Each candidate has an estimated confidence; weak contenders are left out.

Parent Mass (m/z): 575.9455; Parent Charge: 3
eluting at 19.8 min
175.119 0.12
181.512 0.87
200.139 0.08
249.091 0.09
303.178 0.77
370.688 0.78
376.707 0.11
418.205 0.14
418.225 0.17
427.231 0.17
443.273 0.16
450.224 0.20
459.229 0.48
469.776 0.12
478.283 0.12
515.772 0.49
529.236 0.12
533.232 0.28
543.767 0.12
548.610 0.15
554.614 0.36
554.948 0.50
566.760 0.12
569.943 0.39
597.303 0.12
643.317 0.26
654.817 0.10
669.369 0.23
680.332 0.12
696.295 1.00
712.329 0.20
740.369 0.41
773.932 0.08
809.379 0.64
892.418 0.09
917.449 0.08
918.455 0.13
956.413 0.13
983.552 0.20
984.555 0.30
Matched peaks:
- y1, 175.119
- int. KA, 200.139
- int. TM[+15.9949], 249.091
- y2, 303.178
- b7-H2O²⁺, 376.707
- y3, 418.205
- b4, 443.273
- b8-H2O²⁺, 450.224
- b8²⁺, 459.229
- b9²⁺, 515.772
- y8²⁺, 529.236
- y4, 533.232
- p-CH4SO³⁺, 554.614
- p-CH4SO³⁺ isotope, 554.948
- p-H2O³⁺, 569.943
- b10²⁺, 597.303
- b11²⁺, 654.817
- b6, 669.369
- y5, 696.295
- b12²⁺, 712.329
- y6, 809.379
- y7-CH4SO, 892.418
- b8, 917.449
- y7, 956.413
Candidate peptides:
* RKASPETM[+15.9949]IYDDQR (confidence 99%)
Molecular formula: C71H116N22O26S; Theoretical neutral mass: 1724.8152 Da; Intensity explained: 63%; Backbone bonds with an ion: 9 of 13; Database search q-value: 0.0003; Protein: Pyruvate kinase (CHLRE_05g234700v5, A0A2K3DST4); Taxon: Chlamydomonas reinhardtii; Order not fixed by the main ion series: R1-S4, P5-E6

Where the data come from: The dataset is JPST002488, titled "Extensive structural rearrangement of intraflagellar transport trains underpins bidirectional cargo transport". The sample was sourced from Chlamydomonas reinhardtii. Experimental condition: strain: CC-4422 (dhc1b-3, mt+); genotype: dhc1b-3 temperature-sensitive dynein-2 heavy chain mutant; material: cilia; treatment: 34 °C for 10 hours, in situ DSSO cross-linking; medium: Tris-acetate-phosphate (TAP); extract: DSSO cross-linked peptides, size exclusion chromatography fraction; fraction: SEC B12. enzyme=trypsin. Acquisition instrument: Orbitrap Eclipse.